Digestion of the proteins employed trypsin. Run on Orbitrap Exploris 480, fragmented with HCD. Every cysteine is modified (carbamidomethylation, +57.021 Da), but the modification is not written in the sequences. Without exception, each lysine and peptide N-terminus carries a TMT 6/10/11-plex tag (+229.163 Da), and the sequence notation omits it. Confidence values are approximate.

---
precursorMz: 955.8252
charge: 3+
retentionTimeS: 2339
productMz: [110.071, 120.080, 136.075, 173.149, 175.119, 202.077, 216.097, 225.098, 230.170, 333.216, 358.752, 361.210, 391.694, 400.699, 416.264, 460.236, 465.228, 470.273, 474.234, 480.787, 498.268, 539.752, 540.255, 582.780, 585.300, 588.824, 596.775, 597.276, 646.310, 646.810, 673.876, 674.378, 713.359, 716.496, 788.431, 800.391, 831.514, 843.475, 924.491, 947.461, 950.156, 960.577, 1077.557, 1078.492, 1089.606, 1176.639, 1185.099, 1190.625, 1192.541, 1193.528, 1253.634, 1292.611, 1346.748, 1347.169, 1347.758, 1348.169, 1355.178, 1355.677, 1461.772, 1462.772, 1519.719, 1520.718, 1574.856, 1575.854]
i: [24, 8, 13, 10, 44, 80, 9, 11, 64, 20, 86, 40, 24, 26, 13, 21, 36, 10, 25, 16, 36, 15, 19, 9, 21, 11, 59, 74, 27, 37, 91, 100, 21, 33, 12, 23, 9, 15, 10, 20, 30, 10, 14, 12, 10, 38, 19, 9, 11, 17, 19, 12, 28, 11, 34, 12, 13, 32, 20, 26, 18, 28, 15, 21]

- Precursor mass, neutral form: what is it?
  2864.454 Da, the result of (m/z minus 1.00728) times 3.

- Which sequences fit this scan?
  M[Oxidation]HSQ[Deamidated]SFIN[Deamidated]VLDGISEEDALKR
Confidence: 0.85
Could also be: MH[Oxidation]SQ[Deamidated]SFIN[Deamidated]VLDGISEEDALKR (0.10)
Positional isomers that this scan does not fully resolve.

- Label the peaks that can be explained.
  674.378 is y10++ 13C, 673.876 is y10++, 358.752 is y4++, 597.276 is b8++ 13C, 230.170 is tag ion, 596.775 is b8++, 175.119 is y1, 1176.639 is y8, 646.810 is b9++ 13C, 1347.758 is y10 13C, 716.496 is y4, 950.156 is prec-NH3+++, 1520.718 is b11 13C, 1346.748 is y10, 646.310 is b9++, 1462.772 is y11 13C, 110.071 is imm H, 1575.854 is y12 13C, 1461.772 is y11, 1519.719 is b11, 480.787 is y6++, 1574.856 is y12, 416.264 is y5++, 1192.541 is b8, 588.824 is y8++, 1089.606 is y7, 120.080 is imm F

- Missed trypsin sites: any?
  Yes, 1: after K20.

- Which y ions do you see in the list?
  y1, y4, y5, y6, y7, y8, y10, y11 and y12.

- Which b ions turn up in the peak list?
  b8, b9 and b11.

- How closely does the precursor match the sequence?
  The mass error is -3.3 ppm, as the calculated m/z is 955.8283.